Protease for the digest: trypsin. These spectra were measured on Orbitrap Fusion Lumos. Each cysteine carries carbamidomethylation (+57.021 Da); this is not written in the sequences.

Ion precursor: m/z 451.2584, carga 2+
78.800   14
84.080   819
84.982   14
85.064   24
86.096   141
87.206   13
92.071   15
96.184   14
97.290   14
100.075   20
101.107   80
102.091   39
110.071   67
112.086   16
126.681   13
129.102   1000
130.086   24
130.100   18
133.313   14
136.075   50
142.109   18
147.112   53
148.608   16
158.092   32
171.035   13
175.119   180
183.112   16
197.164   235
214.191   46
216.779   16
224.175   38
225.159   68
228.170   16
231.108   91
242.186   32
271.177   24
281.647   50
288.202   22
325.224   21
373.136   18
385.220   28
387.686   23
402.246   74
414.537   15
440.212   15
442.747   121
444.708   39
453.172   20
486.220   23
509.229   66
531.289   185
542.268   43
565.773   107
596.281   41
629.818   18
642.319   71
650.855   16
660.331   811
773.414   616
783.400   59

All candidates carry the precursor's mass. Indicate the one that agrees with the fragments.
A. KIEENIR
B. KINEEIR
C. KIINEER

Select A (KIEENIR). The b and y ion matches total 7 for A, 5 for B and 4 for C.

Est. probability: 0.99
Fragment matches:
* 175.119 = y1
* 288.202 = y2
* 402.246 = y3
* 531.289 = y4
* 660.331 = y5
* 773.414 = y6
* 242.186 = b2
* 158.092 = y1-NH3
* 271.177 = y2-NH3
* 385.220 = y3-NH3
* 642.319 = y5-H2O
* 224.175 = b2-H2O
* 225.159 = b2-NH3
* 101.107 = a1
* 214.191 = a2
* 442.747 = prec-NH3^2+
* 373.136 = internal EEN
* 486.220 = internal IEEN
* 84.080 = imm. K-NH3
* 86.096 = imm. L/I
* 112.086 = imm. R-NH3